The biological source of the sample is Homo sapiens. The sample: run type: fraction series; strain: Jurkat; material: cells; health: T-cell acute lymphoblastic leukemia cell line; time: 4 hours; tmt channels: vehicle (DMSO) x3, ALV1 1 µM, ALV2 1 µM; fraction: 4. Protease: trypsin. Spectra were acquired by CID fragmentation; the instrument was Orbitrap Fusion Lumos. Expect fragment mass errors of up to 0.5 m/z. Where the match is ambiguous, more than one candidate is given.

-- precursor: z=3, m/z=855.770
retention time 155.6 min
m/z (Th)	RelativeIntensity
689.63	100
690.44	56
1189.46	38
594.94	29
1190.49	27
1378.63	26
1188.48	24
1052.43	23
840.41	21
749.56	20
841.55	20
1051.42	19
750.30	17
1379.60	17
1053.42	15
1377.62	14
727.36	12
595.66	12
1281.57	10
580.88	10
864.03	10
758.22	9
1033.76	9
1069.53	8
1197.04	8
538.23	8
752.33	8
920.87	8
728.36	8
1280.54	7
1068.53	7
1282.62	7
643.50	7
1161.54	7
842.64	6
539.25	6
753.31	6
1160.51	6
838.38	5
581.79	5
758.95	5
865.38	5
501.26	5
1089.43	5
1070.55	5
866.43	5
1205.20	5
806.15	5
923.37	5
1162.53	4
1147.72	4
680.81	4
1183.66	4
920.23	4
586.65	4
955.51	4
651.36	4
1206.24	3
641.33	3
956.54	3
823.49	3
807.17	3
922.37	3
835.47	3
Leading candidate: (+229.16)-C(+57.02)FSQLGEHPPDLDLPENLVR (confidence 99%)
PTMs: a TMT 6/10/11-plex tag on the N-terminus and carbamidomethylation on C1
Elemental formula: C110[13C]4H178N29[15N]O35S
Matched intensity: 41%
Residues whose order the peaks leave open: C1-Q4, P15-E16, N17-R20
Peaks accounted for: 501.26 = y(4), 594.94 = b(8)^2, 689.63 = y(12)^2, 727.36 = y(6), 728.36 = y(6) iso1, 749.56 = b(11)^2 or y(13)-17^2, 752.33 = b(4), 758.22 = y(13)^2, 823.49 = y(7)-17, 840.41 = y(7), 865.38 = b(5), 922.37 = b(6), 955.51 = y(8), 1051.42 = b(7), 1068.53 = y(9), 1160.51 = a(8), 1183.66 = y(10), 1188.48 = b(8), 1280.54 = y(11), 1377.62 = y(12)